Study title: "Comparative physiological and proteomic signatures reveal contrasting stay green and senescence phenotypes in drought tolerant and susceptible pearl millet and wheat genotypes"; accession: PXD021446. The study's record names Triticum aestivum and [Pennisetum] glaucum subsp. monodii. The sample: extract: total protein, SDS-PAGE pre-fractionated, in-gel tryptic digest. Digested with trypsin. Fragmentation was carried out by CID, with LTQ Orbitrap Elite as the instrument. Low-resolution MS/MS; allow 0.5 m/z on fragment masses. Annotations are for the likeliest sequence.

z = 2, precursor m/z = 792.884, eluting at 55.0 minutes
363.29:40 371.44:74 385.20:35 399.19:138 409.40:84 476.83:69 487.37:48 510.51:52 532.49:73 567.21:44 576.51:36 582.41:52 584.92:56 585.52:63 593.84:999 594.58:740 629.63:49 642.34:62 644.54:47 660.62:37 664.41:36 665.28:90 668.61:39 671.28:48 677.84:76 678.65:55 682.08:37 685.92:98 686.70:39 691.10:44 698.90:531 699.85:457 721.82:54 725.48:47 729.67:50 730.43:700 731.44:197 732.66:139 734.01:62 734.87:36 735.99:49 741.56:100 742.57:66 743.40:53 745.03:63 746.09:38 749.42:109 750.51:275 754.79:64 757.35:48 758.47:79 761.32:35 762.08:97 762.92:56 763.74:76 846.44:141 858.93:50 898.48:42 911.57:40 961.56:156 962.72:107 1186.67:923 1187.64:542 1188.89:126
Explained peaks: 532.49 (y5), 846.44 (y8), 961.56 (y9), 1186.67 (y11), 593.84 (y11^2), 698.90 (y13^2), 399.19 (b4), 642.34 (y6-18), 962.72 (y9 M+1), 1187.64 (y11 M+1)
Shortlist:
1) TSPIPQDDAQGQATR (confidence 0.99)
Elemental formula: C64H105N21O26
Theoretical neutral mass: 1583.7540 Da
Bonds covered: 5 of 14
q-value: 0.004
Neutral mass: 1583.753 Da